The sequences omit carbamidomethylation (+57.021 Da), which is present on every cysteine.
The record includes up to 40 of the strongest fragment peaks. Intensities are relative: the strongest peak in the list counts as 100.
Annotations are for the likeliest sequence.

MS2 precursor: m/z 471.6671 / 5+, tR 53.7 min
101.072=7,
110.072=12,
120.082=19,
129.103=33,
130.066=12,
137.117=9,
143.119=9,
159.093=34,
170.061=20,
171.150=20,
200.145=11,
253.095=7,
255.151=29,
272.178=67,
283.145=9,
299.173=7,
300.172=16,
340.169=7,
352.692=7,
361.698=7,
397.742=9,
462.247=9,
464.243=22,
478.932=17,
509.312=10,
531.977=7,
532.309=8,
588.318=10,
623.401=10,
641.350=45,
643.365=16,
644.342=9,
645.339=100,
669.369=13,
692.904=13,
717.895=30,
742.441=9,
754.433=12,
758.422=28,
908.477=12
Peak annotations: 110.072 Imm-H, 120.082 Imm-F, 129.103 y1-H2O, 171.150 a2, 300.172 y7^3+, 478.932 y12^3+, 509.312 y4, 669.369 y11^2+, 717.895 y12^2+
Assignment: VVHDLDKLPPREGFLESFKK 90%
Chemical formula: C109H172N28O30; Matched intensity: 23%; Backbone bonds with an ion: 4 of 19; From protein: Mitochondrial inner membrane protein OXA1L (OXA1L, Q15070); Residues: 348-367; Taxon: Homo sapiens; Observed mass: 2353.299 Da; Residues whose order the peaks leave open: V1-L8, P10-G13, F14-E16, S17-K20

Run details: Sample source (organism): Homo sapiens. Peptides were produced with trypsin as the protease. Precursor fragmentation: HCD.